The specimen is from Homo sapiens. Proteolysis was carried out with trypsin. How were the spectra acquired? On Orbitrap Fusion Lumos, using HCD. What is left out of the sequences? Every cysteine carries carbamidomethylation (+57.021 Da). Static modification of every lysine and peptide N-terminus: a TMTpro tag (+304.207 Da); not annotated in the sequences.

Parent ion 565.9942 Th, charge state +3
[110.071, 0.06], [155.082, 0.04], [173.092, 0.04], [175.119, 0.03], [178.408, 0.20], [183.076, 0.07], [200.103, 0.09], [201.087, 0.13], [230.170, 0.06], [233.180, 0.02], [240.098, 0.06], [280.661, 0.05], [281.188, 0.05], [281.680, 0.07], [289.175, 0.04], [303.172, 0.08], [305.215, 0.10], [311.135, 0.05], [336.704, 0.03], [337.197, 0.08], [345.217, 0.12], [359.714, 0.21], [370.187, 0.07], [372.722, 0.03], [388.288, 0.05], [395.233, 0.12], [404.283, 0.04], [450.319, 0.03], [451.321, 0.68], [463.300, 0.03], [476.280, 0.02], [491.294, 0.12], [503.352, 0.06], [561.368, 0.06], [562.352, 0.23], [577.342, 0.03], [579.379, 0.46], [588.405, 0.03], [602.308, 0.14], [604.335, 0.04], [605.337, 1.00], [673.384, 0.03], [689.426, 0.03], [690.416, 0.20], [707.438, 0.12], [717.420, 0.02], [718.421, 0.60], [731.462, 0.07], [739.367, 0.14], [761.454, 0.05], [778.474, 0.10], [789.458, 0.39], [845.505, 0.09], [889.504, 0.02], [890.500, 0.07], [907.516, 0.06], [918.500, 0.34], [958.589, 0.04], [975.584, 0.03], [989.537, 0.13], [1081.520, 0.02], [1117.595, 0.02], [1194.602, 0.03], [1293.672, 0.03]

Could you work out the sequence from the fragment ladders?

The neutral mass of the precursor (m/z 565.9942, 3+) is 1694.961 Da.

y ions: C-terminus first, starting mass water plus a proton (19.018):
y1 451.321: +432.303 = K(+304.21)
y2 579.379: +128.058 = Q
y3 707.438: +128.059 = Q
y4 778.474: +71.036 = A
y5 907.516: +129.042 = E
Last y ion to whole peptide (MH+): 788.45 = residues left unassigned

With a proton (1.007) as the starting point, the b ladder from the N-terminus reads:
b1 491.294: +490.287 = W with the terminal +304.21
b2 605.337: +114.043 = N
b3 718.421: +113.084 = L/I
b4 789.458: +71.037 = A
b5 918.500: +129.042 = E
b6 989.537: +71.037 = A
b7 1117.595: +128.058 = Q
Delta (MH+ - H2O - last b): 560.36 = maybe K(+304.21) + Q; order not shown

WNLAEAQQK is the matched peptide, and its calculated mass is 1694.960 Da. The steps do not tell L from I, so the letters chosen there are not shown by the ladders.

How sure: 0.99
Identified fragments: {"int. AE-28": 173.09, "int. AE-18": 183.08, "int. AQ": 200.10, "int. AE": 201.09, "y2-17^2+": 281.68, "cleaved tag": 305.22, "y1": 451.32, "a1": 463.30, "b1": 491.29, "y2-18": 561.37, "y2-17": 562.35, "a2": 577.34, "y2": 579.38, "b2": 605.34, "y3-18": 689.43, "y3": 707.44, "b3": 718.42, "y4-17": 761.45, "y4": 778.47, "b4": 789.46, "y5-18": 889.50, "a5": 890.50, "y5": 907.52, "b5": 918.50, "b6": 989.54, "b7": 1117.60}
Likely interfering peptide: VVLDNIHGCPLR (3+), giving y1 175.12, b2 503.35, y5 602.31, b4 731.46, y6 739.37, b5 845.51, b6 958.59, y9 1081.52, y10 1194.60, y11 1293.67